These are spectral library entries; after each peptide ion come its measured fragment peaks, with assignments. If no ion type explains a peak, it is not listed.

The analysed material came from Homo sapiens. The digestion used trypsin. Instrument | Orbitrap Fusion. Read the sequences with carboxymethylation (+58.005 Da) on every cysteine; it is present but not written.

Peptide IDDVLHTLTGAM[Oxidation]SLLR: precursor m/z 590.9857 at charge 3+
229.118(100%) = b2;
1078.601(88%) = y10;
110.071(75%) = Imm-H;
864.461(73%) = y8;
488.318(71%) = y4;
800.465(70%) = y8-CH4SO;
763.420(69%) = y7;
599.326(64%) = y11-H2O++;
175.119(62%) = y1;
201.124(57%) = a2;
288.204(53%) = y2;
571.359(52%) = y5-CH4SO;
829.436(46%) = y15++;
797.438(44%) = y15-CH4SO++;
977.545(41%) = y9;
330.132(37%) = internal DDV
Estimated confidence: 0.99

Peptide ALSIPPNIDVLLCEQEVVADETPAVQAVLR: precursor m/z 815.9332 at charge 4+
853.529(100%) = y8;
254.150(29%) = b3-H2O;
427.269(24%) = y8++;
367.235(21%) = b4-H2O;
586.372(21%) = y5;
954.582(19%) = y9;
272.161(19%) = b3;
685.437(17%) = y6;
537.270(17%) = internal PPNID;
1198.643(16%) = y11;
185.129(16%) = b2;
1269.685(16%) = y12;
636.339(15%) = internal PPNIDV;
157.134(14%) = a2;
756.475(12%) = y7;
458.311(11%) = y4;
169.096(10%) = internal PA;
258.110(10%) = internal EQ;
422.242(9%) = internal IPPN;
1368.750(9%) = y13;
548.169(9%) = internal CEQE;
1083.621(9%) = y10;
1020.586(8%) = b10;
357.250(8%) = a4;
1002.569(8%) = b10-H2O;
346.126(6%) = internal DET;
229.118(6%) = internal ID;
141.102(6%) = internal PA-CO;
201.124(6%) = internal LS;
173.128(5%) = internal LS-CO;
385.251(5%) = b4;
419.124(5%) = internal CEQ;
387.268(5%) = y3;
357.179(5%) = internal QEV;
387.152(5%) = internal EQE;
417.164(5%) = internal ADET;
288.205(5%) = y2;
187.072(5%) = internal AD;
268.167(5%) = internal PAV;
369.142(5%) = internal EQE-H2O;
175.119(4%) = y1
Estimated confidence: 0.99